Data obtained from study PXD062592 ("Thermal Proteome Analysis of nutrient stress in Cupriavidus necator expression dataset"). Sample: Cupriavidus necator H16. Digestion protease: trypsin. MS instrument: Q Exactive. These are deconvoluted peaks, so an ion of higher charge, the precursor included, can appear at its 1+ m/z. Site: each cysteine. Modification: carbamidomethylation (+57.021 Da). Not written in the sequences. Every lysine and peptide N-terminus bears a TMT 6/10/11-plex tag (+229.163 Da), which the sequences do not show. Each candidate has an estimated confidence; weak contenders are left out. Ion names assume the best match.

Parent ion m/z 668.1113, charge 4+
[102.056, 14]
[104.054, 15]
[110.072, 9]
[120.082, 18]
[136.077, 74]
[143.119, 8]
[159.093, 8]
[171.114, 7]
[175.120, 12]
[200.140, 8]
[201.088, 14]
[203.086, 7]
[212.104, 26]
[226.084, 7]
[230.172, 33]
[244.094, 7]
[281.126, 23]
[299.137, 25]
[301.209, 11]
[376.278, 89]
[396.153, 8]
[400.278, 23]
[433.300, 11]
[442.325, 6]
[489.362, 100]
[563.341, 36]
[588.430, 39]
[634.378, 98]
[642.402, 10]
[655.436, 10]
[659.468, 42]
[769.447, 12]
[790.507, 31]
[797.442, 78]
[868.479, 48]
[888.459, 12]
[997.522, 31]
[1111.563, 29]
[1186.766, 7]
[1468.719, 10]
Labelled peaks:
y1 +K 376.278
y2 +L 489.362
y3 +V 588.430
y4 +A 659.468
y5 +M 790.507
b1 +A 301.209
b2 +V 400.278
b3 +Y 563.341
b4 +A 634.378
b5 +Y 797.442
b6 +A 868.479
b7 +E 997.522
b8 +N 1111.563
b11 +IED 1468.719
a5 769.447
int(AV-28) 143.119
int(AV) 171.114
int(AE) 201.088
int(MA) 203.086
int(PN) 212.104
int(EN-18) 226.084
int(EN) 244.094
int(PNS-18) 281.126
int(PNS) 299.137
imm(E) 102.056
imm(M) 104.054
imm(Y) 136.077
cleaved tag 230.172
Rank 1: AVYAYAENIEDPNSLMAVLK
Posterior probability: 99%
Mods: only the fixed ones
Error: -1.0 ppm
Explained intensity: 89%
Organism: Cupriavidus necator
Precursor neutral mass: 2668.416 Da
Residues whose order the peaks leave open: I9-D11, P12-L15